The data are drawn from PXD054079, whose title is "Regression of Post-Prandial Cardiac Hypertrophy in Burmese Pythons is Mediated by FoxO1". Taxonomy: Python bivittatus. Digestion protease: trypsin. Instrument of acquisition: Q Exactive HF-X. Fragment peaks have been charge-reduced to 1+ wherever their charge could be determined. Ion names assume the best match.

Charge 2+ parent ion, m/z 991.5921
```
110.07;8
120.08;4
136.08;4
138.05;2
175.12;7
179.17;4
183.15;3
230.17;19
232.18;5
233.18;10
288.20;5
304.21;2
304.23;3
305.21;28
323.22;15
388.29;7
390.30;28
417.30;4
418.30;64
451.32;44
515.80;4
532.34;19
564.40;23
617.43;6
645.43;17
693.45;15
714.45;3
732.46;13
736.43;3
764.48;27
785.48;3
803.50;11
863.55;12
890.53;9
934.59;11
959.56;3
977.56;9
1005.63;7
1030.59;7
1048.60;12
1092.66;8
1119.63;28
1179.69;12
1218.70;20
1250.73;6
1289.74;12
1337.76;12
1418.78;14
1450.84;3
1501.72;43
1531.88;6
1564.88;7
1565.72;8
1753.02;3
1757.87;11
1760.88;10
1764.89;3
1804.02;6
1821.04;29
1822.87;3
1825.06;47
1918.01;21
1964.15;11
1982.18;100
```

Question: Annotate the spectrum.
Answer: 451.32 is y1, 564.40 is y2, 693.45 is y3, 764.48 is y4, 863.55 is y5, 934.59 is y6, 1005.63 is y7, 1092.66 is y8, 1179.69 is y9, 1250.73 is y10, 1337.76 is y11, 1450.84 is y12, 1564.88 is y13, 418.30 is b1, 532.34 is b2, 645.43 is b3, 732.46 is b4, 803.50 is b5, 890.53 is b6, 977.56 is b7, 1048.60 is b8, 1119.63 is b9, 1218.70 is b10, 1289.74 is b11, 1418.78 is b12, 1531.88 is b13, 714.45 is b4-H2O, 785.48 is b5-H2O, 959.56 is b7-H2O, 1030.59 is b8-H2O, 390.30 is a1, 617.43 is a3, 1982.18 is p, 305.21 is whole tag

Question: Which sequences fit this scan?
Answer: {"[TMTpro]-LNLSASSAAVAELK[TMTpro]": "secure, 99%"}

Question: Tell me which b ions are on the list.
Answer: b1, b2, b3, b4, b5, b6, b7, b8, b9, b10, b11, b12 and b13.

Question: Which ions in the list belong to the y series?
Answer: y1, y2, y3, y4, y5, y6, y7, y8, y9, y10, y11, y12 and y13.

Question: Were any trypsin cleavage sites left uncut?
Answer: Missed cleavages: none.